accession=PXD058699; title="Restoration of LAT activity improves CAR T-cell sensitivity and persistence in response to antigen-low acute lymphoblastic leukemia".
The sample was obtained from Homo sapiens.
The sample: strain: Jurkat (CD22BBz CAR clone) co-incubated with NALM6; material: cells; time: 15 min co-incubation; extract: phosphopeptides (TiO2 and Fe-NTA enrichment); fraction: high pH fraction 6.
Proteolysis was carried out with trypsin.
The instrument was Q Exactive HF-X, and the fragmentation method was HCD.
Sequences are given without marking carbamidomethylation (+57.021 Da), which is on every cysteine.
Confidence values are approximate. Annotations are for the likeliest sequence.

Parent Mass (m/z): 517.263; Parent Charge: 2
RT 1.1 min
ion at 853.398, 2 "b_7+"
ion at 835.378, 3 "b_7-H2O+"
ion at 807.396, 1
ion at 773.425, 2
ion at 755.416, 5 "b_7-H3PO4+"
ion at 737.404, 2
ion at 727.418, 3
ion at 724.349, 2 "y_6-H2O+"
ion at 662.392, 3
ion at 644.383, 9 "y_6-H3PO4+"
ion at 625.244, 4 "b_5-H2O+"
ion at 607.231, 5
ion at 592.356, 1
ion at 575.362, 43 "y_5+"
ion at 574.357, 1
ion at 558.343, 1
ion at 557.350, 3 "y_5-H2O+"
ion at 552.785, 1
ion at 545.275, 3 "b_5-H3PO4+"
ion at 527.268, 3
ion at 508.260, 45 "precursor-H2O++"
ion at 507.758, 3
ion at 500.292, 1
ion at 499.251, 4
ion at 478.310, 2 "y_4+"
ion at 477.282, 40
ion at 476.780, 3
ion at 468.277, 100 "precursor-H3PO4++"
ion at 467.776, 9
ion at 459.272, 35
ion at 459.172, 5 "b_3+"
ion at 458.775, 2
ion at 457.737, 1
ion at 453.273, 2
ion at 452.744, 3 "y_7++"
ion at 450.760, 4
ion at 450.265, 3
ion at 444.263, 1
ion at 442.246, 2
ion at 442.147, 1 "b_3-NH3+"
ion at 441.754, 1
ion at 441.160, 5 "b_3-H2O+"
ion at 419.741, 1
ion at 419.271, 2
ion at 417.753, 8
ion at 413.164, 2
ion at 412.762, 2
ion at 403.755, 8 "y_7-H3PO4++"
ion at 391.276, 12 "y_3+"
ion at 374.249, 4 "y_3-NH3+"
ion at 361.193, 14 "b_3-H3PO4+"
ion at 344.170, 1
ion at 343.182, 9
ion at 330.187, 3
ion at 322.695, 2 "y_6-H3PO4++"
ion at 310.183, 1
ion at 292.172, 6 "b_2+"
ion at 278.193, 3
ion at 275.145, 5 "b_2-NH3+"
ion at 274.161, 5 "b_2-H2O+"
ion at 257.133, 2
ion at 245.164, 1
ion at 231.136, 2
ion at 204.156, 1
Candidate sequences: {"ER[Label:13C(6)]S[Phospho]PSPLR[Label:13C(6)]": "90%"}
Mods: a heavy SILAC label on R2, phosphorylation on S3 and a heavy SILAC label on R8
Monoisotopic mass: 1032.5156 Da
Share of listed intensity explained: 62%
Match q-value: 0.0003
Organism: Homo sapiens
Stretches of unproven order: P6-L7